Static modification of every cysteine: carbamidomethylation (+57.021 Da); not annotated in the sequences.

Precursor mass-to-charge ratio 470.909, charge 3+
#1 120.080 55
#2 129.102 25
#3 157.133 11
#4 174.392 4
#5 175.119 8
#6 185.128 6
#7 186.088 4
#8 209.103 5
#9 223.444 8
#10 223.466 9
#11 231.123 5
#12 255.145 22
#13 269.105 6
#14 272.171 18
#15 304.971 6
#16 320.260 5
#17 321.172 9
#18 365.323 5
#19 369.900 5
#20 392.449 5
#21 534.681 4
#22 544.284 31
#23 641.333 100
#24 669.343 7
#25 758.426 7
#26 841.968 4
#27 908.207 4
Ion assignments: y6 at 641.333; immonium F at 120.080; y5 at 544.284; y2-NH3 at 255.145; y2 at 272.171; y6 2+ at 321.172; y1 at 175.119; b6 at 669.343; internal-HA at 209.103; internal-AN at 186.088
Best hit: KHAANFTPSGQPR
Confidence in the match: 0.90
PTMs: none; Cleavages seen: 5 of 12; Protein's organism: Mus musculus; Precursor neutral mass: 1409.705 Da; Order taken from the database: K1-F6, S9-Q11

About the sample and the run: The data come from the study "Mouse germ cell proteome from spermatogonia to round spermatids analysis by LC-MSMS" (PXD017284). The biological source of the sample is Mus musculus. The sample: material: male germ cells; fraction: fraction 5. Digestion: trypsin. The instrument was Q Exactive HF, and the fragmentation method was HCD.